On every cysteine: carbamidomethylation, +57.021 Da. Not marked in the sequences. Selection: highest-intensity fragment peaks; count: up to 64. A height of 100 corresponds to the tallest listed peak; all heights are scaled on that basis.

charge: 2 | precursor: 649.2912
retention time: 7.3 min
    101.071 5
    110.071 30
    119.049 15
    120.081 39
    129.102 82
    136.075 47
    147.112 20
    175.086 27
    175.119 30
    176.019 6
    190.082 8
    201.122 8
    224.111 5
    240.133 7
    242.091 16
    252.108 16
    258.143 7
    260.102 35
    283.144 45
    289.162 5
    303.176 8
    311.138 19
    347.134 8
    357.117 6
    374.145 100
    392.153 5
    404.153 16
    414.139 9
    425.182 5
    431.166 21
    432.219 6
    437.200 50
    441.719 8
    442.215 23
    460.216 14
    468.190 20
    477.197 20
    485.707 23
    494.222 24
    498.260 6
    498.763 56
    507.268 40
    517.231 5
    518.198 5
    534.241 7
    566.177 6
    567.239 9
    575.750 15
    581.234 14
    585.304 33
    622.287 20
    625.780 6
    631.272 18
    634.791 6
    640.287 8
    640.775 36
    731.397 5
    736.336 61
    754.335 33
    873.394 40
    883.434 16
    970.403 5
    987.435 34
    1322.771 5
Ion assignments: 175.119 is y1+ +R, 289.162 is y2+ +N, 507.268 is y4+ +AF, 622.287 is y5+ +D, 736.336 is y6+ +N, 873.394 is y7+ +H, 437.200 is y7++, 987.435 is y8+ +N, 494.222 is y8++, 575.750 is y9++ +Y, 311.138 is b2+ +FY, 425.182 is b3+ +N, 970.403 is y8-NH3+, 485.707 is y8-NH3++, 567.239 is y9-NH3++, 283.144 is a2+, 640.287 is parent-H2O++, 640.775 is parent-NH3++, 224.111 is int(NH-CO), 252.108 is int(NH), 110.071 is imm H, 120.081 is imm F, 136.075 is imm Y
Possible sequences: {"FYNHNDAFNR": "firm"}
Modifications: none
Elemental formula: C58H76N18O17
Calculated monoisotopic mass: 1296.5636 Da
Precursor mass error: +3.3 ppm
Matched intensity: 46%
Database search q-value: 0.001
Protein: Poly [ADP-ribose] polymerase (DDB_G0289141, Q54HY5)
Order not fixed by the main ion series: A7-F8

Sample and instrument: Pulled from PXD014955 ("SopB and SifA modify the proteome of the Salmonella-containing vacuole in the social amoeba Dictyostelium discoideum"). The study's record names Dictyostelium discoideum and Salmonella enterica subsp. enterica serovar Typhimurium str. 14028S. Conditions of this sample: fraction: gel slice 1. Digestion was done with trypsin. The spectra come from Q Exactive, and fragmentation was by HCD.